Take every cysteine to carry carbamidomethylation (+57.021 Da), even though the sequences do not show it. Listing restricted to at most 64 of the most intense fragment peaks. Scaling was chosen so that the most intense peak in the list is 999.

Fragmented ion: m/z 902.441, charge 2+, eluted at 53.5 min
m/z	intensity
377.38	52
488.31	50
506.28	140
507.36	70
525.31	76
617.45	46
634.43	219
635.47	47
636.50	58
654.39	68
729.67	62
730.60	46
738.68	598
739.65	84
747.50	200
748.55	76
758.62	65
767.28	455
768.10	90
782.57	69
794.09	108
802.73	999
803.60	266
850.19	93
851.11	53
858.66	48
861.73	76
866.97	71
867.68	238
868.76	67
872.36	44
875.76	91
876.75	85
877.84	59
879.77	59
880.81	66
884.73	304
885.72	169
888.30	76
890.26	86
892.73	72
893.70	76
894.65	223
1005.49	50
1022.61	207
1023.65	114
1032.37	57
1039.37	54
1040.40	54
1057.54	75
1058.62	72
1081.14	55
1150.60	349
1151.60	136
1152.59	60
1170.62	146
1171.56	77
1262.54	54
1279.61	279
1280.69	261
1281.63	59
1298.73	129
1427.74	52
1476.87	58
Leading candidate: AEAGPVEQQFLQETEK, 0.99
Elemental formula: C78H122N20O29 | Cleavages seen: 12 of 15 | From protein: A-kinase anchor protein 9 (Akap9, Q70FJ1) | Position in protein: 1945-1960 | Organism: Mus musculus | Observed mass: 1802.867 Da | Stretches of unproven order: P5-V6, T14-K16
Interpreted peaks:
y3+	377.38
y4-H2O+	488.31
y4+	506.28
b6+	525.31
y5-NH3+	617.45
y5+	634.43
y5+ iso1	635.47
b7-H2O+	636.50
b7+	654.39
y12++	738.68
y6+	747.50
y6+ iso1	748.55
y13++	767.28
b8+	782.57
y14++	802.73
y15++	866.97
precursor-H2O++	893.70
y7+	894.65
y8-NH3+	1005.49
y8+	1022.61
y8+ iso1	1023.65
b10+	1057.54
y9+	1150.60
y9+ iso1	1151.60
b11+	1170.62
b11+ iso1	1171.56
y10+	1279.61
b12+	1298.73
b13+	1427.74

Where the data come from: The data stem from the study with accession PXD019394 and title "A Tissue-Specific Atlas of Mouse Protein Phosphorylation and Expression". The sample is from Mus musculus. Sample details: run type: fraction series; material: brain; extract: whole proteome, in-gel tryptic digest; fraction: 1. Proteins were proteolysed with trypsin. The measurements used LTQ Orbitrap as the mass spectrometer and CID for fragmentation. MS2 resolution: low (0.5 m/z tolerance).